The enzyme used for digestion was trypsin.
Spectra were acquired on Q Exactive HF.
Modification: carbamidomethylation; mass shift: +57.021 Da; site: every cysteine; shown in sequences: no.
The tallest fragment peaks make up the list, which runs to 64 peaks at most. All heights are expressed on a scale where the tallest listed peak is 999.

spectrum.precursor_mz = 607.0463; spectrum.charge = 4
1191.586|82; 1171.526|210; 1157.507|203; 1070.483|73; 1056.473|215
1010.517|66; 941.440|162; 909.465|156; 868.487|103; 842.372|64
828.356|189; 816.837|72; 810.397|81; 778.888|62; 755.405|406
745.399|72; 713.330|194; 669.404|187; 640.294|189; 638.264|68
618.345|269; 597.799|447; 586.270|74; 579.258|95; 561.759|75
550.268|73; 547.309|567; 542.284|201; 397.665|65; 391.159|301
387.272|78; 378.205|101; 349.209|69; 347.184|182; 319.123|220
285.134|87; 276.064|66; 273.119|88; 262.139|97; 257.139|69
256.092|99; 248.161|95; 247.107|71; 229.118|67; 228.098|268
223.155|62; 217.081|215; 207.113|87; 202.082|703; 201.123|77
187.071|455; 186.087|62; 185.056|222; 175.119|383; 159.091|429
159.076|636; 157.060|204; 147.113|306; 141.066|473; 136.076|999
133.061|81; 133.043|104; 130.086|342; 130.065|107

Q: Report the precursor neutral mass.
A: 2424.156 Da. Working: subtract the proton mass 1.00728 from the m/z, then multiply by 4.

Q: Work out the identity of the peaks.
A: 147.113: y1, 248.161: y2, 349.209: y3, 547.309: y5, 618.345: y6, 755.405: y7, 378.205: y7^2+, 868.487: y8, 745.399: y13^2+, 202.082: b2, 273.119: b3, 130.086: y1-NH3, 185.056: b2-NH3, 256.092: b3-NH3, 136.076: imm Y

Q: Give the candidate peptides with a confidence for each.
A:
1. SNAYTDFHHTVFHIHAPTTTK	secure, 99%

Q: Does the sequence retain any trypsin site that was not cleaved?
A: No.

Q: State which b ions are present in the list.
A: b2 and b3.

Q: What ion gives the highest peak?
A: What appears at m/z 136.076 is imm Y, namely the immonium ion of tyrosine.